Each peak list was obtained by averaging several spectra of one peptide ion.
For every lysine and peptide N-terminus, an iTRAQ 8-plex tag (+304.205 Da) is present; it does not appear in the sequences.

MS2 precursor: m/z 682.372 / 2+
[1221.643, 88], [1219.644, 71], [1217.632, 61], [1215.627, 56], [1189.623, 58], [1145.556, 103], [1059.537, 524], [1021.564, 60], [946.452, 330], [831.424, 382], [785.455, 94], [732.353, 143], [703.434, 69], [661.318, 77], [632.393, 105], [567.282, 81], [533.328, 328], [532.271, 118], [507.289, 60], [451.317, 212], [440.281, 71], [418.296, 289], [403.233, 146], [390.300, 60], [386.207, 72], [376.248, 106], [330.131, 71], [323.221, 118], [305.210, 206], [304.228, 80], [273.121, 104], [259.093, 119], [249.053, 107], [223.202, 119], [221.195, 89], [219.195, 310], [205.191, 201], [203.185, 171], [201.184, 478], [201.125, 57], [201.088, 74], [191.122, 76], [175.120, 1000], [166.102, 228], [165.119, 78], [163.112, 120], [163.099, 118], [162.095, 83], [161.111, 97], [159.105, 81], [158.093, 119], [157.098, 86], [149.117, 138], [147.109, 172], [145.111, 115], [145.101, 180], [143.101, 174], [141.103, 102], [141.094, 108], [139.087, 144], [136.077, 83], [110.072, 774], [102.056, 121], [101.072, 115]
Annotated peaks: imm. E (102.056); y1-NH3 (158.093); y1 (175.120); y2-NH3 (273.121); intact tag (305.210); int(AEE) (330.131); y3-NH3 (386.207); a1 (390.300); y3 (403.233); b1 (418.296); y4 (532.271); b2 (533.328); b3 (632.393); y5 (661.318); b4 (703.434); y6 (732.353); y7 (831.424); y8 (946.452); b8 (1189.623)
Top hit: IDVAEELDR
Reliability: firm, 99%
Modified residues: only the fixed ones
Chemical formula: C51[13C]7H98N15[15N]O21
Calculated mass: 1362.7298 Da
Bond coverage: 7 of 8
Protein: Endoribonuclease YicC (yicC, P23839)
Position in protein: 212-220
Organism: Escherichia coli
Order not fixed by the main ion series: L7-D8

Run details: This sample is of Escherichia coli origin. Fragmentation mode: HCD.